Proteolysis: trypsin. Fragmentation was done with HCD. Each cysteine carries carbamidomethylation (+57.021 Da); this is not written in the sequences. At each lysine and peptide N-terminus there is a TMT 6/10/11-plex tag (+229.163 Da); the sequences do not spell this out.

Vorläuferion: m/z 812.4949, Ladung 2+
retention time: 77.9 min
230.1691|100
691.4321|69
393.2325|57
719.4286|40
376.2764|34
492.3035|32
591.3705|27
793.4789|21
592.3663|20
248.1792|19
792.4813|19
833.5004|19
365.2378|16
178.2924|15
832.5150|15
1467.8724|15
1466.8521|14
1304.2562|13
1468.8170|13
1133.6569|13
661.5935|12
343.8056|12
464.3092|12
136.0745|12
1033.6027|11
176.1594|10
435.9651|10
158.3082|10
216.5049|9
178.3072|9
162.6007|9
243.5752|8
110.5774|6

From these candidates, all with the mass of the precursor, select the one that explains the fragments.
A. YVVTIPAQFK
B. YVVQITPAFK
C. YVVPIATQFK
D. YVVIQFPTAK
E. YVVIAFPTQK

B, YVVQITPAFK.

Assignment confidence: near certain
Labelled peaks:
ion	m/z
y1	376.2764
y4	691.4321
y5	792.4813
b1	393.2325
b2	492.3035
b3	591.3705
b4	719.4286
b5	832.5150
a1	365.2378
a2	464.3092
imm Y	136.0745
whole tag	230.1691